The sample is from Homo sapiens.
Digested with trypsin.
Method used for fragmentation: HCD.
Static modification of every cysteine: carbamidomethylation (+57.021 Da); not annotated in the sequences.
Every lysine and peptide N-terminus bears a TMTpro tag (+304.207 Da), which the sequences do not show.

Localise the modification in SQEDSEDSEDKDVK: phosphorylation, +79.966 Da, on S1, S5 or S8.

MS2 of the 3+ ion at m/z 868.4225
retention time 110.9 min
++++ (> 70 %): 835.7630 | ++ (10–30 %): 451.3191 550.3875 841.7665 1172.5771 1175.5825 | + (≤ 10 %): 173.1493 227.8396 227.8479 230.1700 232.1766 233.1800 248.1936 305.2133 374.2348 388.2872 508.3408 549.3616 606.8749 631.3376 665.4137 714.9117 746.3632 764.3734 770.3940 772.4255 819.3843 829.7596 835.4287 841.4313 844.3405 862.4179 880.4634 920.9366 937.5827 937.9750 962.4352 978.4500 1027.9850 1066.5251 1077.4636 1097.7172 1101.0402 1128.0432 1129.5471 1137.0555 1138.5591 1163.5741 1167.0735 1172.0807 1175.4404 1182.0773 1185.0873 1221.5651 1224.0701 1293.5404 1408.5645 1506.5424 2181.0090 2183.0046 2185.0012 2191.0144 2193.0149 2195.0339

Judged by b(4) at 844.3405, y(10)²⁺ at 880.4634 and y(13)²⁺ at 1066.5251, the fit is to S1 and not to S5. y(7)²⁺ at 714.9117, y(10)²⁺ at 880.4634 and y(13)²⁺ at 1066.5251 will fit S1 but will not fit S8. The site turns out to be S1: S(+79.97)QEDSEDSEDKDVK.

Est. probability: 99%
Labelled peaks:
m/z 451.3191: y(1)
m/z 550.3875: y(2)
m/z 665.4137: y(3)
m/z 1097.7172: y(4)
m/z 549.3616: y(4)²⁺
m/z 606.8749: y(5)²⁺
m/z 714.9117: y(7)²⁺
m/z 772.4255: y(8)²⁺
m/z 880.4634: y(10)²⁺
m/z 937.9750: y(11)²⁺
m/z 1066.5251: y(13)²⁺
m/z 844.3405: b(4)
m/z 1175.4404: b(7)
m/z 1506.5424: b(10)
m/z 631.3376: b(3)-H3PO4
m/z 746.3632: b(4)-H3PO4
m/z 962.4352: b(6)-H3PO4
m/z 1077.4636: b(7)-H3PO4
m/z 1293.5404: b(9)-H3PO4
m/z 1408.5645: b(10)-H3PO4
m/z 920.9366: b(11)-H3PO4²⁺
m/z 978.4500: b(12)-H3PO4²⁺
m/z 1027.9850: b(13)-H3PO4²⁺
m/z 835.7630: p-H3PO4³⁺
m/z 862.4179: p-H2O³⁺
m/z 305.2133: whole tag